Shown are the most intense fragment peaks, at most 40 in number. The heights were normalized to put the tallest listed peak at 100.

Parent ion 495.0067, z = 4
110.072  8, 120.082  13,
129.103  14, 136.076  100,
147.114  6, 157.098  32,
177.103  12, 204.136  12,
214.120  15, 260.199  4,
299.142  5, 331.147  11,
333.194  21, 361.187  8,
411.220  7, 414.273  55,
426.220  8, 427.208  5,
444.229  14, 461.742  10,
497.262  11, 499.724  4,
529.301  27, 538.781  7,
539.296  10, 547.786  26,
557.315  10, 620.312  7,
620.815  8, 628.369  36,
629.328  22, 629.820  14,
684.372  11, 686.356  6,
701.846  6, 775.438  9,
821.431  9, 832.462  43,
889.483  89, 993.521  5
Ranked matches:
- QMALLYYTATHSAEHLK: 99%
Mods: none; Chemical formula: C89H137N23O26S; Precursor error: +7.6 ppm; Share of listed intensity explained: 40%; Bonds covered: 10 of 16; Observed mass: 1975.998 Da; Residues the ladder does not order: Q1-A3, S12-H15
Peak identities:
110.072  8 = imm H, 120.082  13 = unknown,
129.103  14 = y1-H2O, 136.076  100 = imm Y,
147.114  6 = y1, 157.098  32 = unknown,
177.103  12 = unknown, 204.136  12 = unknown,
214.120  15 = unknown, 260.199  4 = y2,
299.142  5 = unknown, 331.147  11 = b3,
333.194  21 = unknown, 361.187  8 = unknown,
411.220  7 = y7^2+, 414.273  55 = unknown,
426.220  8 = b4-H2O, 427.208  5 = b4-NH3,
444.229  14 = b4, 461.742  10 = y8^2+,
497.262  11 = y9^2+, 499.724  4 = unknown,
529.301  27 = unknown, 538.781  7 = y10-H2O^2+,
539.296  10 = unknown, 547.786  26 = y10^2+,
557.315  10 = b5, 620.312  7 = y11-H2O^2+,
620.815  8 = y11-H2O^2+ 13C, 628.369  36 = unknown,
629.328  22 = unknown, 629.820  14 = unknown,
684.372  11 = y6, 686.356  6 = unknown,
701.846  6 = y12-H2O^2+, 775.438  9 = unknown,
821.431  9 = y7, 832.462  43 = unknown,
889.483  89 = unknown, 993.521  5 = y9
Apparently also in the isolation window: VGGFVDPLGK (2+), giving b2 157.098, y2 204.136, b3 214.120, b4 361.187, y4 414.273, y5 529.301, y6 628.369, y7 775.438, y8 832.462, y9 889.483

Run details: Conditions of this sample: material: cells; genotype: wild type; treatment: electron donor: ethanol; dose: 20 mM; medium: sulfate basal medium with cobalt and vitamin B12; time: mid-exponential phase. Protease for the digest: trypsin. Fragmentation by HCD; spectra measured on Orbitrap Exploris 480.